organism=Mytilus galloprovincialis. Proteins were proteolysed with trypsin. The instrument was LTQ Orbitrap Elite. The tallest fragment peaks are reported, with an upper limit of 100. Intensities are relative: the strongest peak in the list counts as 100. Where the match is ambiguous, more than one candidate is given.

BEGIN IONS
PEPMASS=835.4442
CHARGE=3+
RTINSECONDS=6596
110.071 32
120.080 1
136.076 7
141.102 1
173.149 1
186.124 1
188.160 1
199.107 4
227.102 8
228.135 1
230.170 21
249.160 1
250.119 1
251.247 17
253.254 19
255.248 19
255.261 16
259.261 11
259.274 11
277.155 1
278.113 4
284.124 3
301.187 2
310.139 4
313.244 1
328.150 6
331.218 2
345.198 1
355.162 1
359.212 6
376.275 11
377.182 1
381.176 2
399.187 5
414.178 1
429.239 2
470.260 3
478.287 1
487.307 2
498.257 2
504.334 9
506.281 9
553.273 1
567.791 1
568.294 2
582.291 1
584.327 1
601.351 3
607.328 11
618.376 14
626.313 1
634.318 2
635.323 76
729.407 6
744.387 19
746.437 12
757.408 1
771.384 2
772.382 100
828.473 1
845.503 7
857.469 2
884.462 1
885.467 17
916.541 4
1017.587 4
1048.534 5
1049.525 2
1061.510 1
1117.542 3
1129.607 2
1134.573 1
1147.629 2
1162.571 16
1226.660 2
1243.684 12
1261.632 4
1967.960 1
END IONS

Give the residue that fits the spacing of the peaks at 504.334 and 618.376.
Observed difference: 114.042. Matching residue: asparagine (N). Residue mass: 114.043.

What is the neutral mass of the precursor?
The neutral mass is 2503.311 Da, from (m/z − 1.00728) × 3.

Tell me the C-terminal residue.
Lysine (K)

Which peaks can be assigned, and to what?
y1 376.275
y2 504.334
y3 618.376
y4 746.437
y5 845.503
y6 916.541
y7 1017.587
y9 1243.684
b1 359.212
b2 506.281
b3 635.323
b4 772.382
b5 885.467
b6 1048.534
b7 1162.571
b8 1261.632
y2-17 487.307
y3-17 601.351
y4-17 729.407
y5-17 828.473
y8-17 1129.607
y9-17 1226.660
a1 331.218
a2 478.287
a3 607.328
a4 744.387
a5 857.469
a7 1134.573
internal PE-28 199.107
internal PE 227.102
internal VQ 228.135
internal IY-28 249.160
internal YN-28 250.119
internal IY 277.155
internal YN 278.113
internal PET-18 310.139
internal PET 328.150
internal YNV 377.182
internal PETA 399.187
internal FEH 414.178
internal PETAV 498.257
internal PETAVQ 626.313
imm(H) 110.071
imm(F) 120.080
imm(Y) 136.076
cleaved tag 230.170

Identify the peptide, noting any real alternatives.
(+229.16)-EFEHIYNVPETAVQNQK(+229.16)
Assignment confidence: almost certain, 99%

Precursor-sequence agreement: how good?
Against the calculated m/z of 835.4444, the error is -0.2 ppm.